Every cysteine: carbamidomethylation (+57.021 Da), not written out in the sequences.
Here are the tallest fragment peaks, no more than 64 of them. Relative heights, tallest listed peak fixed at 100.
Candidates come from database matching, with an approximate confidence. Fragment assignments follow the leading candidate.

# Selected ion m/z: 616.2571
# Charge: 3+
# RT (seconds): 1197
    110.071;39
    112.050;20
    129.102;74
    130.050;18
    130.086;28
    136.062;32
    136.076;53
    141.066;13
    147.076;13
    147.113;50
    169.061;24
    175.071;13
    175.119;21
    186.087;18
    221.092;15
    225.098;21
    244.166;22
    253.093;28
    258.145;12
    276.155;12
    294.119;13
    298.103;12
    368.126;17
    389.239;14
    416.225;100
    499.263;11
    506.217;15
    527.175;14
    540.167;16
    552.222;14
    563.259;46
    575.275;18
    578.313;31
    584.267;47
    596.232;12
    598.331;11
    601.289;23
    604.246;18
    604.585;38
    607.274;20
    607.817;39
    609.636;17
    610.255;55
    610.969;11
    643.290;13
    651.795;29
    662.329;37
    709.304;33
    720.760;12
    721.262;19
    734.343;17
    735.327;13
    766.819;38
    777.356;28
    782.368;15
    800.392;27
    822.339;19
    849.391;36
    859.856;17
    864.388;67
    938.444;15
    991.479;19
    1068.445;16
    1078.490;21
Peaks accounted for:
y1 147.113
y2 276.155
y3 389.239
y7 849.391
y9 1078.490
y11++ 651.795
y12++ 709.304
y13++ 766.819
y15++ 859.856
b2 186.087
y1-H2O 129.102
y1-NH3 130.086
y2-H2O 258.145
y14-H2O++ 822.339
b2-NH3 169.061
b3-NH3 298.103
b5-H2O 527.175
b13-H2O++ 720.760
prec-H2O+++ 610.255
immonium H 110.071
b13-H2O++ 13C 721.262
Likeliest peptide: QGEDN(deam)SHTQDTEDLEK
Match probability: 0.98
Other contenders: none
Mods: deamidation on N5
Molecular formula: C72H111N21O36
Precursor mass error: -0.3 ppm
Matched intensity: 35%
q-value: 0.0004
Neutral mass: 1845.749 Da

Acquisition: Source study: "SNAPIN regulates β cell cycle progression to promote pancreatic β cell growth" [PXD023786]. Species of origin: Mus musculus. Anti-Flag immunoprecipitation eluates from Min6 cells were reduced with DTT, alkylated with iodoacetamide, digested with trypsin on 10 kDa filters (FASP), desalted on StageTips, and analysed by shotgun LC-MS/MS on an Orbitrap Fusion Lumos. Sample details: strain: Min6; material: pancreatic beta cell line cells; treatment: anti-Flag pull-down; extract: Flag immunoprecipitation eluate. The digesting enzyme was trypsin. The peptide ions were fragmented by HCD; the mass spectrometer was Orbitrap Fusion Lumos.